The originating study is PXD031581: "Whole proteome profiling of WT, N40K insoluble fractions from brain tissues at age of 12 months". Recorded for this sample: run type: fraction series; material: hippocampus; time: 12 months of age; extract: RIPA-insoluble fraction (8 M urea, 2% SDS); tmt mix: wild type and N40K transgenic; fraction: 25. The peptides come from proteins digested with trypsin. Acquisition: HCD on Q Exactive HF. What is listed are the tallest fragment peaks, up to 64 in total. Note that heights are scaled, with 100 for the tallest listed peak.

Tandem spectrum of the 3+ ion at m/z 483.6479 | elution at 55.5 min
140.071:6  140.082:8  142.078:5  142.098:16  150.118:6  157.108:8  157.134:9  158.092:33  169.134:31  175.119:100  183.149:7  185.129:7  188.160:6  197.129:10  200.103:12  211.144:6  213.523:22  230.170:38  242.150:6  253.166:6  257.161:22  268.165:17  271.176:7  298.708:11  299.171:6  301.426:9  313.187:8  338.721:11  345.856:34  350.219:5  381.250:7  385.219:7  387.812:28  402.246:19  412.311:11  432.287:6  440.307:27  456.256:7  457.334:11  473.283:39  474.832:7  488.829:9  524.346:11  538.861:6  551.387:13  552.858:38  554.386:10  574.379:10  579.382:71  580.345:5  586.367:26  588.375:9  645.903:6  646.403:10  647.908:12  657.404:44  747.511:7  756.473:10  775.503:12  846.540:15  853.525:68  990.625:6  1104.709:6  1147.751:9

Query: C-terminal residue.
Arginine (R).

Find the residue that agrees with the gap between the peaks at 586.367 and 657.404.
It works out to 71.037, which fits alanine (A) (residue mass 71.037).

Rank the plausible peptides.
(tmt)-PLRPVALAGAVR [near certain, 99%]

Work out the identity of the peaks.
y1-H2O at 157.108 | int(AL-CO) at 157.134 | y1-NH3 at 158.092 | int(PV-CO) at 169.134 | y1 at 175.119 | int(AL) at 185.129 | int(PV) at 197.129 | int(AGA) at 200.103 | cleaved tag at 230.170 | int(LAG) at 242.150 | y2-NH3 at 257.161 | int(PVA) at 268.165 | b3++ at 298.708 | int(AGAV) at 299.171 | int(ALAG) at 313.187 | b4-NH3++ at 338.721 | int(PVAL) at 381.250 | y4-NH3 at 385.219 | y4 at 402.246 | a2 at 412.311 | b6++ at 432.287 | b2 at 440.307 | y5-NH3 at 456.256 | y5 at 473.283 | b7++ at 488.829 | b8++ at 524.346 | b9++ at 552.858 | b3-NH3 at 579.382 | y6 at 586.367 | b10++ at 588.375 | y7 at 657.404 | y8 at 756.473 | b5-NH3 at 775.503 | b6-NH3 at 846.540 | y9 at 853.525 | b9 at 1104.709

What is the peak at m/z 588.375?
The peak at m/z 588.375 is assigned to b10++, which represents the first 10 residues (PLRPVALAGA), charge 2+.

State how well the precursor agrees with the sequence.
The error is +2.0 ppm relative to the theoretical m/z of 483.6469.